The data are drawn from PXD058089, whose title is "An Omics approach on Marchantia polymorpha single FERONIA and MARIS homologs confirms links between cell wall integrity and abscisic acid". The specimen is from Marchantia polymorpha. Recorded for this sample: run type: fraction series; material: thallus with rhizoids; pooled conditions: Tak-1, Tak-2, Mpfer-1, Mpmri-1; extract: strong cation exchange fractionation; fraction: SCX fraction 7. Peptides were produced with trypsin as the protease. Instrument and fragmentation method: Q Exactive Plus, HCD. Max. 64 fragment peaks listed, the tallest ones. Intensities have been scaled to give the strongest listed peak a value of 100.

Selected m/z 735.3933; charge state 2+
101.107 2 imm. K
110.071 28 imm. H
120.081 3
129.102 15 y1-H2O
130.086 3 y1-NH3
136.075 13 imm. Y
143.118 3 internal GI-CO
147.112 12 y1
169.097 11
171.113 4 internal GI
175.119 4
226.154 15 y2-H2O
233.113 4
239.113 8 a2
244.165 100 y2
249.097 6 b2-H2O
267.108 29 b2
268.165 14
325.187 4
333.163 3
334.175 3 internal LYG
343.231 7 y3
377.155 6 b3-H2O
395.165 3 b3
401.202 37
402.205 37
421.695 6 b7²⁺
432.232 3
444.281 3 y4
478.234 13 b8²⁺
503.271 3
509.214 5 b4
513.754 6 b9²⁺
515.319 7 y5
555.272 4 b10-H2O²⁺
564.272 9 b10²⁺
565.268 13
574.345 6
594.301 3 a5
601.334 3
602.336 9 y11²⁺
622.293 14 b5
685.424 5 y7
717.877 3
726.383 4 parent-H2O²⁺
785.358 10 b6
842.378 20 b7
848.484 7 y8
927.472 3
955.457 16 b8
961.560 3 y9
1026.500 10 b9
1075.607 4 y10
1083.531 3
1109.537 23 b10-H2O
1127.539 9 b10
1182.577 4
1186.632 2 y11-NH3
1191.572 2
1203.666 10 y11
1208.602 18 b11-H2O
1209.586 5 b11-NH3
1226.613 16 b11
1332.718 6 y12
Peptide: HEQNLYGIATVPK (near certain)
Elemental formula: C66H104N18O20
Monoisotopic mass: 1468.7674 Da
Precursor error: +3.1 ppm
Intensity explained: 76%
Bond coverage: 12 of 12
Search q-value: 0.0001
Protein match: Metallo-beta-lactamase domain-containing protein (AXG93_1544s1100, A0A176VQA1)
Residues: 66-78